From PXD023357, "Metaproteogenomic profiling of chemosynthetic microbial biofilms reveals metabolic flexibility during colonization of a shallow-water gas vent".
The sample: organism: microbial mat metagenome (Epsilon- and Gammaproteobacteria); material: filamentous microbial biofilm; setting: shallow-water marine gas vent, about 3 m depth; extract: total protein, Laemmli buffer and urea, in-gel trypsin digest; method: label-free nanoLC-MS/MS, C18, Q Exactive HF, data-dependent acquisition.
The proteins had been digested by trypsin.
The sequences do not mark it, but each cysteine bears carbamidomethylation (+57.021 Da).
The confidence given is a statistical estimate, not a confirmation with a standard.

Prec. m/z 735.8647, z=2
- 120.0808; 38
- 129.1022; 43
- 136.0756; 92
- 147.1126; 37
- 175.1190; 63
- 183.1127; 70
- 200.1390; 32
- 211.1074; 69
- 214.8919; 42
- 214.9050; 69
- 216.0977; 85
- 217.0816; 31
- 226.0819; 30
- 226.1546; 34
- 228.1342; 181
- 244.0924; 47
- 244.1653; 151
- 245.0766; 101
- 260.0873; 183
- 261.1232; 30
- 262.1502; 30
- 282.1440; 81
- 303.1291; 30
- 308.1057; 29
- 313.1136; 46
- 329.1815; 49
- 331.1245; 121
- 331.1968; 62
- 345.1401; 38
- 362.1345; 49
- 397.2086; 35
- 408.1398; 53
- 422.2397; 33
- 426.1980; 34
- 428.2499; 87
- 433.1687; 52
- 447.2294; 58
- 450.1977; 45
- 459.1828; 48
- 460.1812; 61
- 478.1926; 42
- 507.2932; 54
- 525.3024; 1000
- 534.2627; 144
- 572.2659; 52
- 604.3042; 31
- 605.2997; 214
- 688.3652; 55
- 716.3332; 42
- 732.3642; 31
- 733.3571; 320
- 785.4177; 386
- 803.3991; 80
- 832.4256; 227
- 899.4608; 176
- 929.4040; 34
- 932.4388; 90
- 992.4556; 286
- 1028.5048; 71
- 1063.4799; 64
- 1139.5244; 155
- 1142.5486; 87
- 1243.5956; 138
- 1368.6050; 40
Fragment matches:
* 525.3024 = y5
* 785.4177 = y7
* 228.1342 = b2
* 899.4608 = y8
* 244.1653 = y2
* 1243.5956 = y11
* 136.0756 = Imm-Y
* 428.2499 = y4
* 1142.5486 = y10
* 216.0977 = internal NT
* 282.1440 = internal PPS
* 1028.5048 = y9
* 211.1074 = b2-NH3
* 331.1968 = y3
* 688.3652 = y6
* 507.2932 = y5-H2O
* 572.2659 = b5
* 329.1815 = b3
* 459.1828 = internal NTNE
* 244.0924 = internal NE
* 129.1022 = y1-H2O
* 345.1401 = internal TNE
* 147.1126 = y1
* 226.1546 = y2-H2O
* 929.4040 = b8-NH3
* 426.1980 = b4-NH3
* 200.1390 = a2
* 226.0819 = internal NE-H2O
* 261.1232 = internal PY
Rank 1: LNTNENPYPPSPK - secure, 99%
Chemical formula: C65H99N17O22
Share of listed intensity explained: 52%
Neutral mass: 1469.715 Da